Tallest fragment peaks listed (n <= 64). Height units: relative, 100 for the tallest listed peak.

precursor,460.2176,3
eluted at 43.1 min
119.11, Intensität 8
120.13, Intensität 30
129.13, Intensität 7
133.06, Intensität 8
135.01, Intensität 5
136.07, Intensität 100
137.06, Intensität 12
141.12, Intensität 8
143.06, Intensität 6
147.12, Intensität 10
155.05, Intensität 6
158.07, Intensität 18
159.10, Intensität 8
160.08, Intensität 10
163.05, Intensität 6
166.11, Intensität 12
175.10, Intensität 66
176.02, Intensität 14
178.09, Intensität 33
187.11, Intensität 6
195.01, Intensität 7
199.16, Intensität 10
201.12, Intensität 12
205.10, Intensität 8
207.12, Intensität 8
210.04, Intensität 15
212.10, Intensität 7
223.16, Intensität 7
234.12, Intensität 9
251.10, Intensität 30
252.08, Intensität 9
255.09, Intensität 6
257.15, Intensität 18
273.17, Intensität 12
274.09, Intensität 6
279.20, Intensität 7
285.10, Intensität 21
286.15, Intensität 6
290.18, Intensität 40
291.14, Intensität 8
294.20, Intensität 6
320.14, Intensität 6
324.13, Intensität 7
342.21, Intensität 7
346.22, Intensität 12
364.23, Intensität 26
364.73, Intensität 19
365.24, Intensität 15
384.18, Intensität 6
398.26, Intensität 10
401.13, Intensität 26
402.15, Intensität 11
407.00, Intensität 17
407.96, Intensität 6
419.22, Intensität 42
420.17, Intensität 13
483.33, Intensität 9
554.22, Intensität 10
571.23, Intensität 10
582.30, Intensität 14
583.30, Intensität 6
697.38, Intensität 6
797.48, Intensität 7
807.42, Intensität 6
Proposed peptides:
1) LIHFGNDYEDR (98%)
Modifications: none
Precursor error: -0.3 ppm
Share of listed intensity explained: 45%
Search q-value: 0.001
Precursor neutral mass: 1377.631 Da
Order not fixed by the main ion series: L1-H3, F4-N6
Fragment annotation:
- 120.13: F immonium
- 136.07: Y immonium
- 158.07: y_1-17
- 175.10: y_1
- 199.16: a_2
- 273.17: y_2-17
- 290.18: y_2
- 346.22: b_3-18
- 364.23: b_3
- 419.22: y_3
- 420.17: y_3 isotope
- 483.33: a_4
- 582.30: y_4
- 583.30: y_4 isotope
- 697.38: y_5
- 797.48: b_7

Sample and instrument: The digesting enzyme was trypsin. Fragmented using HCD. The fragment scans are low resolution (about ±0.5 m/z).